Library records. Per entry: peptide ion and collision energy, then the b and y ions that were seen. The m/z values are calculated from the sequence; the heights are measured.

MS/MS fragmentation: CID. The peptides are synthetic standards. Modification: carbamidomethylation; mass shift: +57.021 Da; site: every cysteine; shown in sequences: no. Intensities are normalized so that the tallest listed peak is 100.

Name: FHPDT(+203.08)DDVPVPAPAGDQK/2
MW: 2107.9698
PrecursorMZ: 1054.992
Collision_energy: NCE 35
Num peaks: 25
382.187 1 b3
447.220 3 y4
497.214 8 b4
518.257 1 y5
597.312 5 y12++
615.310 39 y6
783.400 96 y8
801.341 1 b5
882.468 3 y9
912.929 39 y16++
916.368 4 b6
917.910 1 b16++
979.521 100 y10
981.939 5 b17++
1031.395 19 b7
1078.589 50 y11
1130.464 14 b8
1193.616 25 y12
1308.643 3 y13
1326.585 34 b10
1494.675 12 b12
1612.770 3 y14
1662.765 2 b14
1824.850 31 y16
1834.813 19 b16

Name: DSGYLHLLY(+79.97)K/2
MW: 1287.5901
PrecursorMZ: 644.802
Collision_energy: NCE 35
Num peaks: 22
260.088 8 b3
377.188 9 y5++
390.142 39 y2
393.693 3 b7++
423.151 9 b4
433.730 7 y6++
450.235 2 b8++
503.227 31 y3
515.262 22 y7++
536.235 11 b5
543.773 63 y8++
571.750 11 b9++
587.289 100 y9++
616.311 96 y4
673.294 22 b6
753.370 50 y5
786.378 24 b7
866.454 30 y6
899.462 21 b8
1029.517 10 y7
1086.538 5 y8
1142.492 19 b9

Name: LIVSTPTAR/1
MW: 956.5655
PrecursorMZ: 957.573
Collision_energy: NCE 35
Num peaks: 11
326.244 4 b3
347.204 2 y3
413.276 16 b4
444.257 30 y4
514.324 1 b5
545.304 13 y5
611.376 2 b6
632.336 12 y6
731.405 100 y7
783.461 3 b8
844.489 5 y8

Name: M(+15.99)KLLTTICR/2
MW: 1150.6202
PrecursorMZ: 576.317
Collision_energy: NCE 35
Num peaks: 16
276.138 23 b2
325.668 10 y5++
335.150 6 y2
389.222 39 b3
438.752 4 y7++
448.234 6 y3
502.306 25 b4
549.281 22 y4
603.353 5 b5
650.329 60 y5
704.401 3 b6
763.413 100 y6
817.485 3 b7
876.497 69 y7
977.516 2 b8
1004.592 2 y8

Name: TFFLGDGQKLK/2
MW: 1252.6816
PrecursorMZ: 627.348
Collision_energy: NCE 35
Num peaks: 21
249.123 30 b2
260.197 4 y2
344.703 1 y6++
373.214 2 y7++
388.292 3 y3
396.192 41 b3
429.756 4 y8++
503.290 100 y9++
509.276 6 b4
516.350 2 y4
566.297 1 b5
573.372 38 y5
576.824 13 y10++
681.324 10 b6
688.399 12 y6
745.420 100 y7
858.504 53 y8
866.404 3 b8
994.499 5 b9
1005.573 52 y9
1107.583 16 b10

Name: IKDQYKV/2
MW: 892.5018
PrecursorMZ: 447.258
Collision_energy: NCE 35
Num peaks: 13
242.186 23 b2
243.140 3 b4++
246.181 6 y2
357.213 13 b3
388.719 46 b6++
390.716 37 y6++
409.245 7 y3
485.272 2 b4
537.303 13 y4
648.335 23 b5
652.330 100 y5
776.430 17 b6
780.425 13 y6

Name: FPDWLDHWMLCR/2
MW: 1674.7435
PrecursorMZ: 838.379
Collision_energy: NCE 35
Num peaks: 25
335.150 5 y2
360.155 7 b3
448.234 13 y3
451.710 3 y6++
509.223 3 y7++
546.235 5 b4
565.765 2 y8++
579.274 26 y4
614.766 2 b9++
659.319 88 b5
716.318 67 y10++
751.323 1 b11++
765.353 100 y5
774.346 30 b6
902.412 71 y6
911.405 16 b7
1017.439 59 y7
1097.484 15 b8
1130.523 31 y8
1228.524 9 b9
1316.603 21 y9
1341.609 8 b10
1431.630 13 y10
1501.639 6 b11
1528.682 1 y11

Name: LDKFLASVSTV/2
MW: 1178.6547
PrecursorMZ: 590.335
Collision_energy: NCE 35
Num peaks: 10
219.134 3 y2
306.166 38 y3
405.234 4 y4
437.755 2 b8++
476.279 11 y9++
531.795 10 b10++
563.304 1 y6
775.435 10 b7
874.503 100 b8
961.535 5 b9

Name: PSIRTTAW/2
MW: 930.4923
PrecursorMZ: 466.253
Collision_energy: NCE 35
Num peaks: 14
185.092 7 b2
205.097 41 y1
276.134 15 y2
278.166 1 b5++
328.690 3 b6++
364.208 18 b7++
454.277 9 b4
478.230 1 y4
555.325 4 b5
634.331 12 y5
656.373 19 b6
727.410 100 b7
747.415 23 y6
834.447 19 y7